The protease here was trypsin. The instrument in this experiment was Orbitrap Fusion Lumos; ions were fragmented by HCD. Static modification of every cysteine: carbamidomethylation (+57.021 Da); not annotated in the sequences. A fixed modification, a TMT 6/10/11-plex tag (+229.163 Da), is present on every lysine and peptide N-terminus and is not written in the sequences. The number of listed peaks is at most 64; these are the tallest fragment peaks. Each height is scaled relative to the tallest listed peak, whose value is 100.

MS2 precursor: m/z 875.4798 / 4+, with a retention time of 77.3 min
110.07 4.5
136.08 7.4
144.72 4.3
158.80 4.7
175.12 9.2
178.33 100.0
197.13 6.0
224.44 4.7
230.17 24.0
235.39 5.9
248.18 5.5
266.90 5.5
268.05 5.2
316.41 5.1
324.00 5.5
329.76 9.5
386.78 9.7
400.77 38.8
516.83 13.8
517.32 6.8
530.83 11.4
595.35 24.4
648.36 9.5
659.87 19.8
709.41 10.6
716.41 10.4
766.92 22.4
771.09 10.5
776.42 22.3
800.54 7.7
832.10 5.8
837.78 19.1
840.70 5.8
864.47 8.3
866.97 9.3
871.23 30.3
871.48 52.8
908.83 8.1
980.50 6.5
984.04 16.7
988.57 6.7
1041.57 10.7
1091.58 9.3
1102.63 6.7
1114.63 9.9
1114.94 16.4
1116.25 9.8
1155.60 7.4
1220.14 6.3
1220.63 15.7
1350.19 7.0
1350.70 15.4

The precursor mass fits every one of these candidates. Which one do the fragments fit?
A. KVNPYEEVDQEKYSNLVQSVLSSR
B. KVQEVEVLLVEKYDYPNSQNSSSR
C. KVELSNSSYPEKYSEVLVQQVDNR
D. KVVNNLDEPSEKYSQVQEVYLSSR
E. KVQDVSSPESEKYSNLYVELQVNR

A.

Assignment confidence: near certain
Peaks accounted for:
* 871.48 = prec-NH3 4+ iso1
* 400.77 = b3 2+
* 871.23 = prec-NH3 4+
* 595.35 = b6 2+
* 230.17 = tag ion
* 766.92 = b9 2+
* 776.42 = y7
* 659.87 = b7 2+
* 837.78 = b15 3+
* 984.04 = y15 2+
* 1350.70 = y21 2+ iso1
* 530.83 = b5 2+
* 1041.57 = y16 2+
* 709.41 = b8 2+
* 716.41 = b12 3+
* 648.36 = y6
* 175.12 = y1
* 800.54 = b3
* 1155.60 = y18 2+
* 136.08 = immonium Y
* 1350.19 = y21 2+
* 988.57 = y9
* 1102.63 = y10
* 1220.14 = y19 2+